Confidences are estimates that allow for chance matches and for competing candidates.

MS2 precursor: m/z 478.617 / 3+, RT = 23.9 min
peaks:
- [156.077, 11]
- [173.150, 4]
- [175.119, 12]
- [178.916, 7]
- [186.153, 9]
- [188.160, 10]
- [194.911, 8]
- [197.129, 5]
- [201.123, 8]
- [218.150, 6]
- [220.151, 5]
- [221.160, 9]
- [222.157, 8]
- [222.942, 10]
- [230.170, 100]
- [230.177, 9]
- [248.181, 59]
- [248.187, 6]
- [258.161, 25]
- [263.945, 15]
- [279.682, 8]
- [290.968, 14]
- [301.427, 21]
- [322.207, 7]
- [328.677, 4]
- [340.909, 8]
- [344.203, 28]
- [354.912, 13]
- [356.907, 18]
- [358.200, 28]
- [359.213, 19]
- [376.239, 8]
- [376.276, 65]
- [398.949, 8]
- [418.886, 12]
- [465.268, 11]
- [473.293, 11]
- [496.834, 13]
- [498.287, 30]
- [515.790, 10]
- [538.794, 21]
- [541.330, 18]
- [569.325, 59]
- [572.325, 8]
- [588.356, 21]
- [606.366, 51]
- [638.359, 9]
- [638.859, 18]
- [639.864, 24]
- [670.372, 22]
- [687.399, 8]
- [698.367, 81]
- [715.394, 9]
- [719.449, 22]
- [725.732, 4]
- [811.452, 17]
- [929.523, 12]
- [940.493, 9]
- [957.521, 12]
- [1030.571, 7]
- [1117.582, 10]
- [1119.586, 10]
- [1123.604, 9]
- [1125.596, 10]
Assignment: (tmt)-ERAELETK(tmt)
Estimated confidence: secure, 99%
PTMs: a TMT 6/10/11-plex tag on the N-terminus and a TMT 6/10/11-plex tag on K8
Formula: C56[13C]8H110N14[15N]2O20
Matched intensity: 50%
Cleavages seen: 6 of 7
Species: Mus musculus
Measured neutral mass: 1432.829 Da
Residues whose order the peaks leave open: A3-E4
Explained peaks: {"y1 +K(tmt)": 376.276, "y3 +ET": 606.366, "y4 +L": 719.449, "b1 +(tmt)-E": 359.213, "b2^2+ +R": 258.161, "b4 +AE": 715.394, "b4^2+": 358.200, "b6 +LE": 957.521, "y3-H2O": 588.356, "b2-NH3": 498.287, "b3-NH3": 569.325, "b4-NH3": 698.367, "b5-NH3": 811.452, "b6-NH3": 940.493, "a4": 687.399, "a6": 929.523, "intact tag": 230.170}

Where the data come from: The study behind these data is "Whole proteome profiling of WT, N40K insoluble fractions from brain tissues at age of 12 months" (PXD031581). The sample was taken from Mus musculus. Digestion protease: trypsin. How were the spectra acquired? On Q Exactive HF, using HCD.